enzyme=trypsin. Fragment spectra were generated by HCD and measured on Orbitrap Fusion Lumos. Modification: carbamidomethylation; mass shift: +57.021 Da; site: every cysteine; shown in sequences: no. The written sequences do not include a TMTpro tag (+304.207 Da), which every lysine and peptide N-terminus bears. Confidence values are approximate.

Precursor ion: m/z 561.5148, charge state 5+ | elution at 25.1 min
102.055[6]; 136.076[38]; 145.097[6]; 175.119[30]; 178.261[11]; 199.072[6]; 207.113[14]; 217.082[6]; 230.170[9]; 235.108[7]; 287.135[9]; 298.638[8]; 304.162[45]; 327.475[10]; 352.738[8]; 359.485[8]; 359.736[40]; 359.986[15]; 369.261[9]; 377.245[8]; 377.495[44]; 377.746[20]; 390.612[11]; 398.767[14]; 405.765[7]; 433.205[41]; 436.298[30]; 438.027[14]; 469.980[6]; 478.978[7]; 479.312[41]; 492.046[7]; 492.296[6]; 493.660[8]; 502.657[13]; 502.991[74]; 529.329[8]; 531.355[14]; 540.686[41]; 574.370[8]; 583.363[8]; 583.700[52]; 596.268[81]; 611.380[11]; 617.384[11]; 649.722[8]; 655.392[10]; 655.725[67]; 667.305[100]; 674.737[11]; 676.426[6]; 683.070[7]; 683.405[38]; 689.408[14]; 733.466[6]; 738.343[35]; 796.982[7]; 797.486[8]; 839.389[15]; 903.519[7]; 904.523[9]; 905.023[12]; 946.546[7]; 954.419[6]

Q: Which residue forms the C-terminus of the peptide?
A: R, arginine.

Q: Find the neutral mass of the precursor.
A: 2802.538 Da, from (m/z − 1.00728) × 5.

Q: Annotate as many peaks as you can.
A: {"175.119": "y1", "304.162": "y2", "433.205": "y3", "596.268": "y4", "298.638": "y4(2+)", "667.305": "y5", "738.343": "y6", "839.389": "y7", "954.419": "y8", "369.261": "b1(2+)", "390.612": "b2(3+)", "436.298": "b3(3+)", "479.312": "b4(3+)", "502.991": "b5(3+)", "540.686": "b6(3+)", "583.700": "b7(3+)", "617.384": "b8(3+)", "655.725": "b9(3+)", "689.408": "b10(3+)", "287.135": "y2-NH3", "199.072": "int TD-H2O", "207.113": "int AY-CO", "217.082": "int TD", "235.108": "int AY", "102.055": "immonium E", "136.076": "immonium Y"}

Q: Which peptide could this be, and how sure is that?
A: KKHEAIETDTAAYEER (very high, 99%)

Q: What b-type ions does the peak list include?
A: b1, b2, b3, b4, b5, b6, b7, b8, b9 and b10.

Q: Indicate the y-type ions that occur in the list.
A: y1, y2, y3, y4, y5, y6, y7 and y8.